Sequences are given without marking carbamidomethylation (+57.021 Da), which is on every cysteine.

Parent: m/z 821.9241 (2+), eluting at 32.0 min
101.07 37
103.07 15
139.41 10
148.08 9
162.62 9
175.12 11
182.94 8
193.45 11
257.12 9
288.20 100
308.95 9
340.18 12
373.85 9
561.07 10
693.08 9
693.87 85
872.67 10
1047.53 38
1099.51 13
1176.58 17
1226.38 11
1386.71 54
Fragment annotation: [(101.07, "a2"), (175.12, "y1"), (257.12, "b3"), (288.20, "y2"), (340.18, "int. PLE"), (693.87, "y12²⁺"), (1047.53, "y9"), (1176.58, "y10"), (1386.71, "y12")]
Top candidate: AGQPLESDSVKQDIR
Probability correct: 90%
Alternative assignments: nothing close
Calculated monoisotopic mass: 1641.8322 Da | Precursor error: +0.9 ppm | Matched intensity: 73% | Backbone bonds with an ion: 5 of 14 | Protein: TBC1 domain family member 24 (TBC1D24, Q9ULP9) | Residues: 256-270 | Species: Homo sapiens | Residues the ladder does not order: A1-Q3, P4-L5, S7-D13

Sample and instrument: Organism: Homo sapiens. Recorded for this sample: run type: fraction series; material: kidney cortex biopsy, pooled; fraction: gel slice 12. Peptides were generated by digestion with trypsin. The instrument was Q Exactive HF.